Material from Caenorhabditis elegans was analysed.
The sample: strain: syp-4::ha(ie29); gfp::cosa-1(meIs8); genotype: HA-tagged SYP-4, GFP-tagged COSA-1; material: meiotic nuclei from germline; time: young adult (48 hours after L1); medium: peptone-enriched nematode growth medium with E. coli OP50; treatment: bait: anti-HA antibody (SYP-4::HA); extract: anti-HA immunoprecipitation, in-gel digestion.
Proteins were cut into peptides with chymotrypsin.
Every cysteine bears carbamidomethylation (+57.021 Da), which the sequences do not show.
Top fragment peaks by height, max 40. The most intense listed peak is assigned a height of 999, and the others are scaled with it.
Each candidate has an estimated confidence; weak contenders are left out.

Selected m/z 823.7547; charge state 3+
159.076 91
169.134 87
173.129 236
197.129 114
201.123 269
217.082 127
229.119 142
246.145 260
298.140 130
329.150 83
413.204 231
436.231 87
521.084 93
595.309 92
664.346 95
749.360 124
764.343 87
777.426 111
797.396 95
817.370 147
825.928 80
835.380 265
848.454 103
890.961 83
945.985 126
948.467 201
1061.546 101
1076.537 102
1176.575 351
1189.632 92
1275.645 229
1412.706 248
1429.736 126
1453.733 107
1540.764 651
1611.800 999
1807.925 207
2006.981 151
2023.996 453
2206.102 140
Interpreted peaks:
159.076,b2
169.134,int(PV-CO)
173.129,int(VT-CO)
197.129,int(PV)
201.123,int(VT)
217.082,int(TD)
229.119,y2-NH3
246.145,y2
413.204,int(PVTD)
436.231,int(VHQA)
764.343,b8
797.396,b16-H2O++
817.370,b9-H2O
835.380,b9
945.985,b19-H2O++
948.467,b10
1061.546,b11
1176.575,b12
1275.645,b13
1412.706,b14
1540.764,b15
1611.800,b16
1807.925,b18
2006.981,b20-NH3
2023.996,b20
2206.102,b22-H2O
Match: SATDSSSKAIIDVHQAPVTDISLN (prob. 99%)
Error: +1.1 ppm | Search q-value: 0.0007 | Protein: Pre-mRNA-processing factor 19 (prp-19, Q10051) | Protein positions: 279-302 | Taxon: Caenorhabditis elegans | Specificity: one end was not made by the enzyme